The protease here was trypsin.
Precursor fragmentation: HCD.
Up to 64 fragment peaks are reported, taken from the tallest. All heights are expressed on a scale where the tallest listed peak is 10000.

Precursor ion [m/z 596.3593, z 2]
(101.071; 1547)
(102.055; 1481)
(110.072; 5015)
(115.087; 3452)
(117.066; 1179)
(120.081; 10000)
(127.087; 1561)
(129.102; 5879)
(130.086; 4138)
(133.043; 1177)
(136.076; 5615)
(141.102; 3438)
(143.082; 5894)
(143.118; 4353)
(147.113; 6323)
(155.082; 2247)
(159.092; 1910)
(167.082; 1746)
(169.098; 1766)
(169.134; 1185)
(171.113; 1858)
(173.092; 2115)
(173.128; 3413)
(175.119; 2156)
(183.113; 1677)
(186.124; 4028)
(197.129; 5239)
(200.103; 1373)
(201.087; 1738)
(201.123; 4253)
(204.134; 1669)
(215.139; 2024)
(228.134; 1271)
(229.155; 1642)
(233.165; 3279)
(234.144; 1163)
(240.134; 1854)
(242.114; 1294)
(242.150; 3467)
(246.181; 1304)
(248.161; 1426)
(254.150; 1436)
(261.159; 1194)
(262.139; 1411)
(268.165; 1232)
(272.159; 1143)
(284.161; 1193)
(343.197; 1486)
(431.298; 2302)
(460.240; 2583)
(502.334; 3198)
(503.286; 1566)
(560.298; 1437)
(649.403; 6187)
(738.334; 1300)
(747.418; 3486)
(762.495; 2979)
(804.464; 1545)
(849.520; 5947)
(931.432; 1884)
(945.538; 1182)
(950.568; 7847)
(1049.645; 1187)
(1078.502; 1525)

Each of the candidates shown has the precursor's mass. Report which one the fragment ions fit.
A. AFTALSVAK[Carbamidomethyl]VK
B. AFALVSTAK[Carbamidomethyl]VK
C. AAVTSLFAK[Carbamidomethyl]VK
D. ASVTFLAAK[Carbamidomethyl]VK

Choose C, AAVTSLFAK[Carbamidomethyl]VK.

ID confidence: 90%
Annotation:
a2 115.09
imm(F) 120.08
y1-H2O 129.10
y1-NH3 130.09
b2 143.08
y1 147.11
y2-NH3 229.16
b3 242.15
y2 246.18
internal-AVT-H2O 254.15
internal-AVT 272.16
b4 343.20
y3 431.30
y4 502.33
y5 649.40
y7 849.52
y8 950.57
y9 1049.65